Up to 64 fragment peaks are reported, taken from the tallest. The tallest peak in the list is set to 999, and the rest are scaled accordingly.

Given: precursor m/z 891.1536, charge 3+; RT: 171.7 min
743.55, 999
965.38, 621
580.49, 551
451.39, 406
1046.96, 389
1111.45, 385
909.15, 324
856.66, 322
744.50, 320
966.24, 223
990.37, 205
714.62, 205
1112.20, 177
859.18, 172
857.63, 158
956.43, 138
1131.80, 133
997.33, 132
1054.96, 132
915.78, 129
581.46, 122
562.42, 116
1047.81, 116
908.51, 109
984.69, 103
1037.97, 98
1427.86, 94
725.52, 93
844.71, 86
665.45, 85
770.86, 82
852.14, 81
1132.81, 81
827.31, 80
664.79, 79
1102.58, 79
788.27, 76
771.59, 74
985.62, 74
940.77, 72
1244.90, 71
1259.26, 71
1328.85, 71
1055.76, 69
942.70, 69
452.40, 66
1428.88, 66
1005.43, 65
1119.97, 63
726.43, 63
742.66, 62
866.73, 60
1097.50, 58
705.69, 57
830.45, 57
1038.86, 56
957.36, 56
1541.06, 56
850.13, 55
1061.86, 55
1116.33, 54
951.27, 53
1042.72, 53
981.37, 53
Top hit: VNHLYSDLSDALVIFQLYEK[TMTpro]
ID confidence: 99%
Modifications: a TMTpro tag on K20
Error: +6.0 ppm
Bonds covered: 9 of 19
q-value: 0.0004
Precursor neutral mass: 2670.439 Da
Stretches of unproven order: V1-L8, S9-L12
Interpreted peaks: y1 451.39 | y1 M+1 452.40 | y2-H2O 562.42 | y2 580.49 | y2 M+1 581.46 | b13²⁺ or b6 714.62 | y3-H2O 725.52 | y3 743.55 | y3 M+1 744.50 | b14²⁺ 770.86 | b15²⁺ 844.71 | y4 856.66 | y4 M+1 857.63 | b16²⁺ 908.51 | b8 942.70 | b17²⁺ 965.38 | y5 984.69 | y5 M+1 985.62 | b18²⁺ 1046.96 | b19²⁺ 1111.45 | y6 1131.80 | y6 M+1 1132.81 | y7 1244.90 | b12 1328.85 | b13 1427.86 | b13 M+1 1428.88 | b14 1541.06

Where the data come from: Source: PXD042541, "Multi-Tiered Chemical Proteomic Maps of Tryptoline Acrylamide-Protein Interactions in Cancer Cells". Sample: Homo sapiens. The study maps protein targets of stereochemically defined, alkyne-tagged tryptoline acrylamide electrophiles (stereoprobes) in human cancer cells. It combines protein-directed and cysteine-directed activity-based protein profiling of compound-treated cells. Each run appears to combine several compound treatments in one multiplexed sample. Sample conditions: strain: Ramos; material: cells. Proteins were subjected to digestion with trypsin. Note that fragmentation was by CID. The fragment scans are low resolution (about ±0.5 m/z).